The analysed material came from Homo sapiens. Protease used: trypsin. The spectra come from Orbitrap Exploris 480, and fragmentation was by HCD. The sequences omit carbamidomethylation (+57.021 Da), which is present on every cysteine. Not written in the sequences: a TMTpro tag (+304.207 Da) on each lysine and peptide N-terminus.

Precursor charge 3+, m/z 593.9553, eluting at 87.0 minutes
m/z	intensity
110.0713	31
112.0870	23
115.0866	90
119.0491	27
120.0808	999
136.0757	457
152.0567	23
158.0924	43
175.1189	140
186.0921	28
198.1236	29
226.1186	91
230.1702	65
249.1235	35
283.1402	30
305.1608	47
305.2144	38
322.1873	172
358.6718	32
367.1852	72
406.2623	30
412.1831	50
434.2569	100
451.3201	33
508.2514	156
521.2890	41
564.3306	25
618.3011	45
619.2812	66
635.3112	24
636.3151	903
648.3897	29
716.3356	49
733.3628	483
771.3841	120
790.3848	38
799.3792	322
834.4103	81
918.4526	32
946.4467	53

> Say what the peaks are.
112.09  Imm-R-NH3
120.08  Imm-F
136.08  Imm-Y
158.09  y1-NH3
175.12  y1
226.12  y3(2+)
249.12  int FT
283.14  int PQG
305.16  y2-NH3
305.21  intact tag
322.19  y2
358.67  y6-NH3(2+)
367.19  y6(2+)
406.26  a1
412.18  int PQGE
434.26  b1
508.25  y4
521.29  b2
618.30  b3-H2O
619.28  y5-NH3
636.32  b3
716.34  y6-NH3
733.36  y6
771.38  a4
799.38  b4
834.41  y7
918.45  a5
946.45  b5

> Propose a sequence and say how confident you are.
ESDYFTPQGEFR, 99%

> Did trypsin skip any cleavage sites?
No missed cleavages.

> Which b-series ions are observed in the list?
b1, b2, b3, b4 and b5.